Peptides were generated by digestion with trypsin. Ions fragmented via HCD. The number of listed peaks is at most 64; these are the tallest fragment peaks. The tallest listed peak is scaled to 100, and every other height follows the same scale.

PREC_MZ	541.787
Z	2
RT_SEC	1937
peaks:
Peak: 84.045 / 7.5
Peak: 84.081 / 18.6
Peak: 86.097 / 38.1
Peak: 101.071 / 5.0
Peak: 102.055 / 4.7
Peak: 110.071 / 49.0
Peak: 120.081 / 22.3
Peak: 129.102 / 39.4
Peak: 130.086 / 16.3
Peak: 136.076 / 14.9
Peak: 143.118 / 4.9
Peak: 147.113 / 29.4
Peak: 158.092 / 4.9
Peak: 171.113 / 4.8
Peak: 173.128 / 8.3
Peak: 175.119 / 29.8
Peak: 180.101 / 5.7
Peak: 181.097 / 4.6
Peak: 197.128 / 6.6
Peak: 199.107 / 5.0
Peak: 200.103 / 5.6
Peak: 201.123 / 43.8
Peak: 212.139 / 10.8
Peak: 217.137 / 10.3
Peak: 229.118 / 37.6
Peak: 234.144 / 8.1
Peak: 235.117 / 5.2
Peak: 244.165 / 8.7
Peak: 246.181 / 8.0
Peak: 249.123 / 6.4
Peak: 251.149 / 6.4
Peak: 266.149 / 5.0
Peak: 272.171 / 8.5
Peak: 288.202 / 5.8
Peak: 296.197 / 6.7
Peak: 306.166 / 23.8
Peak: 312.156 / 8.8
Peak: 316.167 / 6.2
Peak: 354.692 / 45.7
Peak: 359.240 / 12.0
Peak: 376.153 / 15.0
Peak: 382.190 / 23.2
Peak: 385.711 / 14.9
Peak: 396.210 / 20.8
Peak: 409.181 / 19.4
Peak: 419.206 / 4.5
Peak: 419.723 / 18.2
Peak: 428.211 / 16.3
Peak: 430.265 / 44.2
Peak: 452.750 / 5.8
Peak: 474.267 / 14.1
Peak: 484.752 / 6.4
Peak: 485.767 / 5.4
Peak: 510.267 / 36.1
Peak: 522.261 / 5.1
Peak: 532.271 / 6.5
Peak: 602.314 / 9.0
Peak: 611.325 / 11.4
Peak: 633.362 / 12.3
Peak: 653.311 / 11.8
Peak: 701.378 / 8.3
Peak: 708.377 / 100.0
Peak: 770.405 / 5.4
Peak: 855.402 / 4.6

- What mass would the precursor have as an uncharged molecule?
  1081.559 Da; that is (m/z − 1.00728) times 2.

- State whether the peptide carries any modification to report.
  No modifications to list.

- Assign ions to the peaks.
  147.113 (y1 +K), 246.181 (y2 +V), 430.265 (y4 +PS), 602.314 (y6 +GD), 701.378 (y7 +V), 419.723 (y8^2 +H), 382.190 (b3 +MLH), 653.311 (b6 +VGD), 129.102 (y1-H2O), 130.086 (y1-NH3), 217.137 (a2), 409.181 (internal-HVGD), 84.081 (imm K-NH3), 86.097 (imm L/I), 110.071 (imm H)

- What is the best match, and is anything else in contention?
  MLHVGDPSVK (near certain)

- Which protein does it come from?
  Plakophilin-2 (Pkp2, Q9CQ73), residues 651 to 660.

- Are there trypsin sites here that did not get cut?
  None were missed.

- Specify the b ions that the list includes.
  b3 and b6.

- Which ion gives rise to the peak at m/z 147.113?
  The ion at m/z 147.113 is y1, corresponding to the last residue (K), charge 1+.